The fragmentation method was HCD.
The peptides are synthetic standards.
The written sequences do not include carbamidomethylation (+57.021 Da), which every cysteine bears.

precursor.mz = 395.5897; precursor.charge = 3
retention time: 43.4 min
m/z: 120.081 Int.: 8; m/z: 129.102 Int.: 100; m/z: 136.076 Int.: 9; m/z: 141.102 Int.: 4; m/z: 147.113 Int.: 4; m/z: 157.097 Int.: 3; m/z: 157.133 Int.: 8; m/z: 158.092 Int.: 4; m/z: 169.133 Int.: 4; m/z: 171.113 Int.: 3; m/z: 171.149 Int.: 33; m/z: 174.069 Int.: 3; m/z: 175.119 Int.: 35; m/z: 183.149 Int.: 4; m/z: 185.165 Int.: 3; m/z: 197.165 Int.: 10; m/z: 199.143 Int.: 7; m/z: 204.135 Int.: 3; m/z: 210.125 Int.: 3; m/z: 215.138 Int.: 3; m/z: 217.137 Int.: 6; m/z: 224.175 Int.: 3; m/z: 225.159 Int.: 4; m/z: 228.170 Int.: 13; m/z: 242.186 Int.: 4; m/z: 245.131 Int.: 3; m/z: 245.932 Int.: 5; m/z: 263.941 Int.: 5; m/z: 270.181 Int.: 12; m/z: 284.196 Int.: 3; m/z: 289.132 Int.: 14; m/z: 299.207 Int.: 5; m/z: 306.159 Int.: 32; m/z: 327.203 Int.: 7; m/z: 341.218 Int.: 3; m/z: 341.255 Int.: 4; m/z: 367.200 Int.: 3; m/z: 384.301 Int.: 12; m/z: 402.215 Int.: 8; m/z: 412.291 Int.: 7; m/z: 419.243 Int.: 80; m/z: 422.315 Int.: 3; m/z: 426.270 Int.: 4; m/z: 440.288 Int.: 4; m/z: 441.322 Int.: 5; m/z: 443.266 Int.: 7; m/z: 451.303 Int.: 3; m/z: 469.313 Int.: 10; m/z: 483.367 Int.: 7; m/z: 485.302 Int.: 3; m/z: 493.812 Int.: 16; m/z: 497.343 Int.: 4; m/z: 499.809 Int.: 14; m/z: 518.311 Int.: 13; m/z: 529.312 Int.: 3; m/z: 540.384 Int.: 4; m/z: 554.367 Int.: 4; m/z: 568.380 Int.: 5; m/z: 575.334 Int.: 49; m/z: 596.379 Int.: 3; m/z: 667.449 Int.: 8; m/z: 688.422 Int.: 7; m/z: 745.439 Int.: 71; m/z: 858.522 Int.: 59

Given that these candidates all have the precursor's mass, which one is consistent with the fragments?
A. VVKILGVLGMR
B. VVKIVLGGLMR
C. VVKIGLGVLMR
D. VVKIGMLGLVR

The answer is VVKIGLGVLMR, option C.

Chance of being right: 99%
Matched peaks: 129.102 = int GV-28 | 157.097 = int GV | 158.092 = y1-17 | 171.113 = int IG | 171.149 = a2 | 175.119 = y1 | 199.143 = b2 | 210.125 = y3^2 | 217.137 = int LM-28 | 228.170 = int VK | 242.186 = int KI | 245.131 = int LM | 270.181 = int LGV | 284.196 = int IGL | 289.132 = y2-17 | 299.207 = int KIG | 306.159 = y2 | 327.203 = int GLGV | 341.218 = int IGLG | 341.255 = int VKI | 402.215 = y3-17 | 412.291 = int KIGL | 419.243 = y3 | 422.315 = b4-18 | 485.302 = y9-17^2 | 493.812 = y9^2 | 497.343 = b5 | 518.311 = y4 | 575.334 = y5 | 667.449 = b7 | 688.422 = y6 | 745.439 = y7 | 858.522 = y8